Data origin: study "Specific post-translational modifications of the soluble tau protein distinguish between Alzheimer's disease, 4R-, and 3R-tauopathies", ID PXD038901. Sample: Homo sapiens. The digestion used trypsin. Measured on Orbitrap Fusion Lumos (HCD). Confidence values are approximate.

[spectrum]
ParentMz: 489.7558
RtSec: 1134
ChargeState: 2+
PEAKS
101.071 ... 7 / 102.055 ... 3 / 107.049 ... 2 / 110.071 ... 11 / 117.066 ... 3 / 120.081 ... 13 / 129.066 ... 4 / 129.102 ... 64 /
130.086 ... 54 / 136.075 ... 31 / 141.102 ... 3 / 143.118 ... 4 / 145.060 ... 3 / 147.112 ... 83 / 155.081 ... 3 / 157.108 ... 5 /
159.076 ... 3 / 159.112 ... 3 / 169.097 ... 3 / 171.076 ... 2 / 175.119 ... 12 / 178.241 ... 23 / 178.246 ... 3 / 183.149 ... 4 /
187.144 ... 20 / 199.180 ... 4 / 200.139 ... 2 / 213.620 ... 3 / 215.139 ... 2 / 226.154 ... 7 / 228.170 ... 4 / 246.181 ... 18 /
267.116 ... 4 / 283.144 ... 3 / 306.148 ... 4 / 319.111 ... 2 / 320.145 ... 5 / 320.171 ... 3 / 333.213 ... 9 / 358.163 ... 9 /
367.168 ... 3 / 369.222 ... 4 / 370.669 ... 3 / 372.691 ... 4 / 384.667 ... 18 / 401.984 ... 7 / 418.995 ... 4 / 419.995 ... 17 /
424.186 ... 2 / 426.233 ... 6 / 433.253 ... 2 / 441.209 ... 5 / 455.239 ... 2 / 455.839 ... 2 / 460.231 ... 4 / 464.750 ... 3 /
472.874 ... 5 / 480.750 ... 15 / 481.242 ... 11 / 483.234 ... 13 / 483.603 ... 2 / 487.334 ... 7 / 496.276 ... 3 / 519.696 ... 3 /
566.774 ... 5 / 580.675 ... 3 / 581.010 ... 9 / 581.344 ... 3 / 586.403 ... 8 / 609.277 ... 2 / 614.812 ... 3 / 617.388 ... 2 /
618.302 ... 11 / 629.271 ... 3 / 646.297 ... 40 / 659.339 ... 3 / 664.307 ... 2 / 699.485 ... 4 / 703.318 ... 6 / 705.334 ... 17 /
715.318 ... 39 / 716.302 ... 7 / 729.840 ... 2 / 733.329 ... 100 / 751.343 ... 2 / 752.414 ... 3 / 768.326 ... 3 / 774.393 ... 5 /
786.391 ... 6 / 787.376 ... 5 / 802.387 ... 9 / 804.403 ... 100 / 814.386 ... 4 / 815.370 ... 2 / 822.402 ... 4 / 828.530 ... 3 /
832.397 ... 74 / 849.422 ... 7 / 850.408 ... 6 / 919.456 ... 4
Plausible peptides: {"RYYYSVK": "99%"}
Molecular formula: C47H67N11O12 | Theoretical neutral mass: 977.4971 Da | Error: -0.0 ppm | Source protein: Laminin subunit alpha-2 (LAMA2, P24043) | Measured neutral mass: 977.497 Da | Order not fixed by the main ion series: none
Assigned peaks: 129.102 (y1-H2O) | 130.086 (y1-NH3) | 136.075 (immonium Y) | 147.112 (y1) | 228.170 (y2-H2O) | 246.181 (y2) | 320.171 (b2) | 333.213 (y3) | 358.163 (b5-H2O²⁺) | 367.168 (b5²⁺) | 455.239 (a3) | 480.750 (precursor-H2O²⁺) | 481.242 (precursor-NH3²⁺) | 483.234 (b3) | 496.276 (y4) | 618.302 (a4) | 629.271 (b4-NH3) | 646.297 (b4) | 659.339 (y5) | 705.334 (a5) | 715.318 (b5-H2O) | 716.302 (b5-NH3) | 733.329 (b5) | 804.403 (a6) | 814.386 (b6-H2O) | 815.370 (b6-NH3) | 822.402 (y6) | 832.397 (b6)